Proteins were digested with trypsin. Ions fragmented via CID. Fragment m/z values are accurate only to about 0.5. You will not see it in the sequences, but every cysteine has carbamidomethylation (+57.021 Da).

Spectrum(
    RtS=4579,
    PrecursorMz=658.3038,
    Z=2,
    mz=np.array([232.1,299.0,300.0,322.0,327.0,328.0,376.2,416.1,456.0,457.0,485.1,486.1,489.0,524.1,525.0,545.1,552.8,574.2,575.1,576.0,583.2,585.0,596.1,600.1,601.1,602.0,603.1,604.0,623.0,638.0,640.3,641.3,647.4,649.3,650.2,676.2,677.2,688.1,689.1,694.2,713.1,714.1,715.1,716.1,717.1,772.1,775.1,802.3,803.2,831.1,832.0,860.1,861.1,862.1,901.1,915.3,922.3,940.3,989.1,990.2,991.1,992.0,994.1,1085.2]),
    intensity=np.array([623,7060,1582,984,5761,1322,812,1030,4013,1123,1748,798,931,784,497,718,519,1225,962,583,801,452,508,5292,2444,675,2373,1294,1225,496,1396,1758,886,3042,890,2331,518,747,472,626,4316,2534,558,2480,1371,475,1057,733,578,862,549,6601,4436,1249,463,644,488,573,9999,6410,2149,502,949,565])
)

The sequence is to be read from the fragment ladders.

From precursor m/z 658.3038 and charge 2+, the neutral mass comes to 1314.593 Da.

y series read C-terminus first; origin at water plus a proton (19.018):
y2 322.0: +303.0 = perhaps F + R, or M(+15.99) + R (order unknown)
y3 485.1: +163.1 = Y
y4 600.1: +115.0 = D
y5 713.1: +113.0 = L/I
y6 860.1: +147.0 = F
y7 989.1: +129.0 = E
Last y -> MH+ (whole peptide): 326.5 = tentatively Y + Y

b series from the N-terminal end, starting value H+ (1.007):
b2 327.0: +326.0 = tentatively Y + Y
b3 456.0: +129.0 = E
b4 603.1: +147.1 = F
b5 716.1: +113.0 = L/I
b6 831.1: +115.0 = D
b7 994.1: +163.0 = Y
Beyond the last b ion, up to the whole peptide (MH+, less water): 303.5 = perhaps F + R, or M(+15.99) + R (order unknown)

So far the sequence reads [326.0 Da]EFLDY[303.0 Da], with masses in place of the unread parts. Each L may be isoleucine.

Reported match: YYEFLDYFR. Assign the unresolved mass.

- YY: calculated 326.127, observed 326.0
- FR: calculated 303.170, observed 303.0
Calculated mass 1314.592 Da; observed 1314.593 Da.

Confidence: 0.99
Annotated peaks:
  322.0 y2
  485.1 y3
  600.1 y4
  713.1 y5
  860.1 y6
  989.1 y7
  327.0 b2
  456.0 b3
  603.1 b4
  716.1 b5
  831.1 b6
  994.1 b7
  585.0 b4-H2O
  299.0 a2
  688.1 a5
  649.3 prec-H2O^2
  457.0 b3 isotope
  601.1 y4 isotope
  714.1 y5 isotope
  717.1 b5 isotope
  832.0 b6 isotope
  861.1 y6 isotope
  990.2 y7 isotope